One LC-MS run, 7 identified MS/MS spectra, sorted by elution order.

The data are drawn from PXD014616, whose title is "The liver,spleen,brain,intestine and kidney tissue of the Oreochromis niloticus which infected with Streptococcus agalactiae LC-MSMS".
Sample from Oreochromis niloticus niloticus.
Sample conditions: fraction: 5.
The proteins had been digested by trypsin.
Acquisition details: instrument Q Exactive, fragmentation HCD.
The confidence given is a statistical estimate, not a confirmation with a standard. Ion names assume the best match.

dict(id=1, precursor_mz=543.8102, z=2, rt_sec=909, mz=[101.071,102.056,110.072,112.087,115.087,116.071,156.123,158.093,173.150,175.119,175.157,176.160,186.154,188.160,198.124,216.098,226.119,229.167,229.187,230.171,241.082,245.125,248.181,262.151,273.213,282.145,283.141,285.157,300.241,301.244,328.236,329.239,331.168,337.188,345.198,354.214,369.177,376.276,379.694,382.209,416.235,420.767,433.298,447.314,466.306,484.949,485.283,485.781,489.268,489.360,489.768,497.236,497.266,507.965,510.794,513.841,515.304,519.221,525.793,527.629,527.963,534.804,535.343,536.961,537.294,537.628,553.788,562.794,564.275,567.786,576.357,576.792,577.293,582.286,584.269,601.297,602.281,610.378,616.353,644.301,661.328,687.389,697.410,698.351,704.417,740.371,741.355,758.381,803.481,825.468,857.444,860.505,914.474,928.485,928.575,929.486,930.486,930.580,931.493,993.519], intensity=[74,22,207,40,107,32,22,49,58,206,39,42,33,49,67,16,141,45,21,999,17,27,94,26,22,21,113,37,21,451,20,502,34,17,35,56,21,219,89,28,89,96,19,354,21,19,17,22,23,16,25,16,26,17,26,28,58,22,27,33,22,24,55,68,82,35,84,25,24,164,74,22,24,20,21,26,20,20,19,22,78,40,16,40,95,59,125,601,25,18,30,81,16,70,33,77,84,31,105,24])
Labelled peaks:
| m/z | ion |
|---|---|
| 175.12 | y1 |
| 262.15 | y2 |
| 564.28 | y5 |
| 661.33 | y6 |
| 331.17 | y6^2+ |
| 758.38 | y7 |
| 379.69 | y7^2+ |
| 329.24 | b1 |
| 610.38 | b4 |
| 697.41 | b5 |
| 825.47 | b6 |
| 158.09 | y1-NH3 |
| 245.13 | y2-NH3 |
| 644.30 | y6-NH3 |
| 740.37 | y7-H2O |
| 741.36 | y7-NH3 |
| 301.24 | a1 |
| 534.80 | precursor-H2O^2+ |
| 282.15 | int. PPS |
| 369.18 | int. PPSS |
| 497.24 | int. PPSSQ |
| 584.27 | int. PPSSQS |
| 101.07 | imm Q |
| 112.09 | imm R-NH3 |
| 230.17 | intact tag |
Call: (+229.16)-VPPSSQSR, probability 0.99

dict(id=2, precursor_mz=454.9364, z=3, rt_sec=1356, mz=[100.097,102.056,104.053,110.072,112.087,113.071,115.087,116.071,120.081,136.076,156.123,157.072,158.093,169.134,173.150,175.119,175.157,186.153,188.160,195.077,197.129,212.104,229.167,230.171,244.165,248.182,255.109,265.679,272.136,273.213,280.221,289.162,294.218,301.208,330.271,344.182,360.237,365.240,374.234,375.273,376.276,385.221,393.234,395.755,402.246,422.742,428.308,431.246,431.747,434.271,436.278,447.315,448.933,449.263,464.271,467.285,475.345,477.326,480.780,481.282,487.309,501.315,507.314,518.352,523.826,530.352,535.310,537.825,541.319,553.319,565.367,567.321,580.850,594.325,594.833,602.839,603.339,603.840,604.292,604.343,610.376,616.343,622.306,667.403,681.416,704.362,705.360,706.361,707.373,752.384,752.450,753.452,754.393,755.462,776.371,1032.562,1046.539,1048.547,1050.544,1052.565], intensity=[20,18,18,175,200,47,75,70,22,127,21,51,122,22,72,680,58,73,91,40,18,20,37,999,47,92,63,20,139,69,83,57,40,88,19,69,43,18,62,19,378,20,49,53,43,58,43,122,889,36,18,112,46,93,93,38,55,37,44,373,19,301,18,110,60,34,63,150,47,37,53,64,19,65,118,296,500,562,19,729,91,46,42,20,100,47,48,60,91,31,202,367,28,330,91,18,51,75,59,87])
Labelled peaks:
| m/z | ion |
|---|---|
| 175.12 | y1 |
| 289.16 | y2 |
| 402.25 | y3 |
| 501.32 | y4 |
| 616.34 | y5 |
| 776.37 | y6 |
| 294.22 | b1^2+ |
| 374.23 | b2^2+ |
| 431.75 | b3^2+ |
| 481.28 | b4^2+ |
| 537.83 | b5^2+ |
| 158.09 | y1-NH3 |
| 272.14 | y2-NH3 |
| 385.22 | y3-NH3 |
| 422.74 | b3-H2O^2+ |
| 448.93 | precursor-H2O^3+ |
| 449.26 | precursor-NH3^3+ |
| 112.09 | imm R-NH3 |
| 230.17 | intact tag |
Call: (+229.16)-K(+229.16)C(+57.02)DVINR, probability 0.99

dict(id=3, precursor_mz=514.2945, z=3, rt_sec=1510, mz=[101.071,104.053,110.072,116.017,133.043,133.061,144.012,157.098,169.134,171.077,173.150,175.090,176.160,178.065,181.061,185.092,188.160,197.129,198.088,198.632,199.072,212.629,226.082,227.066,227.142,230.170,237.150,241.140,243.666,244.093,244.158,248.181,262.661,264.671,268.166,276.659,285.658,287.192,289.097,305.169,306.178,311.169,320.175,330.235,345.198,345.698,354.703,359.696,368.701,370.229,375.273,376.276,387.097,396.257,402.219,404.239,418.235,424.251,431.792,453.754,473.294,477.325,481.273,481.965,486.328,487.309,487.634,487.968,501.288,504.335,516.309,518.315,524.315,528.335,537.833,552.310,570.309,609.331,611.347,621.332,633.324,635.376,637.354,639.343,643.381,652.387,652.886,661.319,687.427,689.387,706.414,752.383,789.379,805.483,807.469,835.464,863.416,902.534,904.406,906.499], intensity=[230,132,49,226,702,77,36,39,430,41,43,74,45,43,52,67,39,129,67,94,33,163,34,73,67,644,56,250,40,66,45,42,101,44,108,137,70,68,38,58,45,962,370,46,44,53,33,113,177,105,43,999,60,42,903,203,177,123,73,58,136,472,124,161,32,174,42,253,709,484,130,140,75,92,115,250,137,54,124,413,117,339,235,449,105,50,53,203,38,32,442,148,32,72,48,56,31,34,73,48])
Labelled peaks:
| m/z | ion |
|---|---|
| 376.28 | y1 |
| 504.34 | y2 |
| 635.38 | y3 |
| 706.41 | y4 |
| 805.48 | y5 |
| 902.53 | y6 |
| 287.19 | b1 |
| 424.25 | b2 |
| 212.63 | b2^2+ |
| 481.27 | b3 |
| 241.14 | b3^2+ |
| 552.31 | b4 |
| 276.66 | b4^2+ |
| 639.34 | b5 |
| 320.18 | b5^2+ |
| 368.70 | b6^2+ |
| 835.46 | b7 |
| 418.24 | b7^2+ |
| 906.50 | b8 |
| 453.75 | b8^2+ |
| 486.33 | y2-H2O |
| 487.31 | y2-NH3 |
| 244.16 | y2-NH3^2+ |
| 689.39 | y4-NH3 |
| 345.20 | y4-NH3^2+ |
| 621.33 | b5-H2O |
| 311.17 | b5-H2O^2+ |
| 359.70 | b6-H2O^2+ |
| 396.26 | a2 |
| 524.32 | a4 |
| 611.35 | a5 |
| 807.47 | a7 |
| 157.10 | int. SP-CO |
| 169.13 | int. PV-CO |
| 185.09 | int. SP |
| 197.13 | int. PV |
| 268.17 | int. PVA |
| 101.07 | imm Q |
| 104.05 | imm M |
| 110.07 | imm H |
| 230.17 | intact tag |
Call: (+229.16)-GHGASPVAMQK(+229.16), probability 0.99

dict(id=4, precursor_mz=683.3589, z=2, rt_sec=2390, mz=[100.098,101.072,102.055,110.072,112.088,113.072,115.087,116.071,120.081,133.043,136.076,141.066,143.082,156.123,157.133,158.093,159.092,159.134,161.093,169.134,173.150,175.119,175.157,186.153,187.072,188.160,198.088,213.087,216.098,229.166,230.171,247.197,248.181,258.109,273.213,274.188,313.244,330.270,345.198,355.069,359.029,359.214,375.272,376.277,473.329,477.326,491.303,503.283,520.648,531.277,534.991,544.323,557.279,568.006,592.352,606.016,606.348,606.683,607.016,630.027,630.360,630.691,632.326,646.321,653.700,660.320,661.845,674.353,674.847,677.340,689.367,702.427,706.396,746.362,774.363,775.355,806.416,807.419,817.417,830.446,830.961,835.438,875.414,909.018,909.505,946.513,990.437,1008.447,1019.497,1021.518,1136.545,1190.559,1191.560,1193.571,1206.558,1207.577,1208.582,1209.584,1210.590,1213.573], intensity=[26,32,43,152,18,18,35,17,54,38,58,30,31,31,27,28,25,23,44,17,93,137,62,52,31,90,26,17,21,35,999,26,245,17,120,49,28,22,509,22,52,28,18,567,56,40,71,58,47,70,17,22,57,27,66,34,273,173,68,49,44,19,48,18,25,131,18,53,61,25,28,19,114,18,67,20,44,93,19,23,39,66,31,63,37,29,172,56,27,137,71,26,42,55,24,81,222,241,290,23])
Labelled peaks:
| m/z | ion |
|---|---|
| 376.28 | y1 |
| 491.30 | y2 |
| 592.35 | y3 |
| 706.40 | y4 |
| 835.44 | y5 |
| 1021.52 | y6 |
| 345.20 | b1 |
| 531.28 | b2 |
| 660.32 | b3 |
| 774.36 | b4 |
| 875.41 | b5 |
| 990.44 | b6 |
| 689.37 | y4-NH3 |
| 503.28 | a2 |
| 632.33 | a3 |
| 674.35 | precursor-H2O^2+ |
| 674.85 | precursor-NH3^2+ |
| 102.06 | imm E |
| 159.09 | imm W |
| 230.17 | intact tag |
Call: (+229.16)-DWENTDK(+229.16), probability 0.99

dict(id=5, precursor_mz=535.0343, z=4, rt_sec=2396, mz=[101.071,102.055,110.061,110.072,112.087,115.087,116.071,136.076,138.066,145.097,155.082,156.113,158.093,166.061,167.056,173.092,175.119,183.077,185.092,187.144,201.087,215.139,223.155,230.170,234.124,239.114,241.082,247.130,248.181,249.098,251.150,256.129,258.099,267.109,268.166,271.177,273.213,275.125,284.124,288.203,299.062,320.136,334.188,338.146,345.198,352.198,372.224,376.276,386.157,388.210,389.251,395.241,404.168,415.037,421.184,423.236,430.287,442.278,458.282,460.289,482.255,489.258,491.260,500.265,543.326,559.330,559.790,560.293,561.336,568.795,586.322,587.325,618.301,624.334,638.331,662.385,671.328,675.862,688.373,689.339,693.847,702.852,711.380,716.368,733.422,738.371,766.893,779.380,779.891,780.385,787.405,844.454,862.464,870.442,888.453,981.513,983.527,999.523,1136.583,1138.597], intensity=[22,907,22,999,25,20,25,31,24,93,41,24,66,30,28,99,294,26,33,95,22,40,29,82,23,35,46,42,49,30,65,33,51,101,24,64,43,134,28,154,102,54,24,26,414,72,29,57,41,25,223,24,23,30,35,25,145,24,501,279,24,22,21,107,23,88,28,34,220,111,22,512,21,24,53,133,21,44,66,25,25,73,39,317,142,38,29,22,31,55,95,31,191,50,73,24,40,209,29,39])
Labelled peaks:
| m/z | ion |
|---|---|
| 175.12 | y1 |
| 288.20 | y2 |
| 389.25 | y3 |
| 460.29 | y4 |
| 561.34 | y5 |
| 662.39 | y6 |
| 733.42 | y7 |
| 862.46 | y8 |
| 999.52 | y9 |
| 500.27 | y9^2+ |
| 1136.58 | y10 |
| 568.80 | y10^2+ |
| 675.86 | y12^2+ |
| 711.38 | y13^2+ |
| 345.20 | b1 |
| 458.28 | b2 |
| 587.33 | b3 |
| 716.37 | b4 |
| 787.41 | b5 |
| 888.45 | b6 |
| 1138.60 | b8 |
| 638.33 | b9^2+ |
| 702.85 | b10^2+ |
| 738.37 | b11^2+ |
| 158.09 | y1-NH3 |
| 271.18 | y2-NH3 |
| 372.22 | y3-NH3 |
| 442.28 | y4-H2O |
| 543.33 | y5-H2O |
| 844.45 | y8-H2O |
| 981.51 | y9-H2O |
| 491.26 | y9-H2O^2+ |
| 559.79 | y10-H2O^2+ |
| 766.89 | y14-H2O^2+ |
| 870.44 | b6-H2O |
| 983.53 | b7-H2O |
| 693.85 | b10-H2O^2+ |
| 779.89 | b12-H2O^2+ |
| 430.29 | a2 |
| 559.33 | a3 |
| 688.37 | a4 |
| 145.10 | int. AT-CO |
| 155.08 | int. AT-H2O |
| 173.09 | int. AT |
| 183.08 | int. EA-H2O |
| 187.14 | int. TL-CO |
| 201.09 | int. EA |
| 215.14 | int. TL |
| 223.16 | int. LH-CO |
| 239.11 | int. HE-CO |
| 247.13 | int. HH-CO |
| 249.10 | int. HE-H2O |
| 251.15 | int. LH |
| 267.11 | int. HE |
| 275.13 | int. HH |
| 320.14 | int. HEA-H2O |
| 334.19 | int. TLH-H2O |
| 338.15 | int. HEA |
| 352.20 | int. TLH |
| 386.16 | int. HHE-H2O |
| 388.21 | int. LHH |
| 404.17 | int. HHE |
| 423.24 | int. ATLH |
| 489.26 | int. TLHH |
| 102.06 | imm E |
| 110.07 | imm H |
| 112.09 | imm R-NH3 |
| 230.17 | intact tag |
| 560.29 | y10-H2O^2+ isotope |
Call: (+229.16)-DLEEATLHHEATTATLR, probability 0.99

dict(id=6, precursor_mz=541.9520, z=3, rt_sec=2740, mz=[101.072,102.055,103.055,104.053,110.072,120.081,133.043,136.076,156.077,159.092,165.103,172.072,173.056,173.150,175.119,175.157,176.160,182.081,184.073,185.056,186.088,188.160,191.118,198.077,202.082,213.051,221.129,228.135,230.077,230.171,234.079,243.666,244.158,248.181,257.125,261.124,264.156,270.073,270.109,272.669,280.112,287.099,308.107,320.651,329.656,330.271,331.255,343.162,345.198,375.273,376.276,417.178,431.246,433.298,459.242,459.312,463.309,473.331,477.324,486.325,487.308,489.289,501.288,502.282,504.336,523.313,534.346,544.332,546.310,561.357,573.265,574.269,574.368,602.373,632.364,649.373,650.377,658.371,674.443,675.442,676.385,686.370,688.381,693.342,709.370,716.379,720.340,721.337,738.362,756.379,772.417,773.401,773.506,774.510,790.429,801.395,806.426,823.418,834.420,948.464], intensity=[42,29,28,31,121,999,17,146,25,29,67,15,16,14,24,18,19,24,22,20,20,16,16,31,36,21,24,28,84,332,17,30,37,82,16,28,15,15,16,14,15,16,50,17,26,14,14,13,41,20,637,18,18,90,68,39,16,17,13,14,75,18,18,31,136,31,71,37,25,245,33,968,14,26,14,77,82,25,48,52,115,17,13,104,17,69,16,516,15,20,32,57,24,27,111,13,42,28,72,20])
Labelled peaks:
| m/z | ion |
|---|---|
| 376.28 | y1 |
| 504.34 | y2 |
| 561.36 | y3 |
| 676.39 | y4 |
| 790.43 | y5 |
| 345.20 | b1 |
| 459.24 | b2 |
| 574.27 | b3 |
| 721.34 | b4 |
| 834.42 | b5 |
| 948.46 | b6 |
| 486.33 | y2-H2O |
| 487.31 | y2-NH3 |
| 244.16 | y2-NH3^2+ |
| 544.33 | y3-NH3 |
| 272.67 | y3-NH3^2+ |
| 658.37 | y4-H2O |
| 772.42 | y5-H2O |
| 773.40 | y5-NH3 |
| 431.25 | a2 |
| 693.34 | a4 |
| 806.43 | a5 |
| 173.06 | int. DG |
| 186.09 | int. GQ |
| 202.08 | int. ND-CO |
| 228.14 | int. IN |
| 230.08 | int. ND |
| 287.10 | int. NDG |
| 343.16 | int. IND |
| 101.07 | imm Q |
| 120.08 | imm F |
| 230.17 | intact tag |
Call: (+229.16)-DNDFINDGQK(+229.16), probability 0.99

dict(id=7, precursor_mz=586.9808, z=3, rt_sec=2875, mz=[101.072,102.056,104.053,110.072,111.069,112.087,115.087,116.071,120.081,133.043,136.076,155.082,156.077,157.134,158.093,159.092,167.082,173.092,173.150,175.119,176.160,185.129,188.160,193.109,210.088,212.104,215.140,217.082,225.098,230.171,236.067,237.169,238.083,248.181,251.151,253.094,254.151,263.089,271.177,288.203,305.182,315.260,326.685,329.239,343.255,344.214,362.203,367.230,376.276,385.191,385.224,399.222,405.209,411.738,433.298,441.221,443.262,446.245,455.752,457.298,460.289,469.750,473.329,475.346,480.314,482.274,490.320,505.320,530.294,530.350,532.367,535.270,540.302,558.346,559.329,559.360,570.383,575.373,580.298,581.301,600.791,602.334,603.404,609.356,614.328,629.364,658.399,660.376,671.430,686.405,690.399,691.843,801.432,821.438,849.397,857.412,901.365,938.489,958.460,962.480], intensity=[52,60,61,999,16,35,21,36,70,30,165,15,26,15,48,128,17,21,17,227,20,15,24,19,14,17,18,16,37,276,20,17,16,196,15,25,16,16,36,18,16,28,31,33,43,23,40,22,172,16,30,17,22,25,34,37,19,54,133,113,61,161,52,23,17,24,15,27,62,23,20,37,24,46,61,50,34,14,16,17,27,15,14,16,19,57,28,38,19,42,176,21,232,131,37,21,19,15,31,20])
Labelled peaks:
| m/z | ion |
|---|---|
| 175.12 | y1 |
| 288.20 | y2 |
| 460.29 | y4 |
| 559.36 | y5 |
| 690.40 | y6 |
| 821.44 | y7 |
| 343.26 | b1 |
| 457.30 | b2 |
| 558.35 | b3 |
| 686.41 | b4 |
| 801.43 | b5 |
| 938.49 | b6 |
| 469.75 | b6^2+ |
| 535.27 | b7^2+ |
| 600.79 | b8^2+ |
| 158.09 | y1-NH3 |
| 271.18 | y2-NH3 |
| 443.26 | y4-NH3 |
| 691.84 | b10-H2O^2+ |
| 315.26 | a1 |
| 530.35 | a3 |
| 581.30 | precursor-NH3^3+ |
| 155.08 | int. TA-H2O |
| 157.13 | int. AL-CO |
| 173.09 | int. TA |
| 185.13 | int. AL |
| 225.10 | int. DH-CO |
| 253.09 | int. DH |
| 263.09 | int. MM |
| 101.07 | imm Q |
| 104.05 | imm M |
| 110.07 | imm H |
| 112.09 | imm R-NH3 |
| 230.17 | intact tag |
Call: (+229.16)-LNTQDHMMVTALR, probability 0.99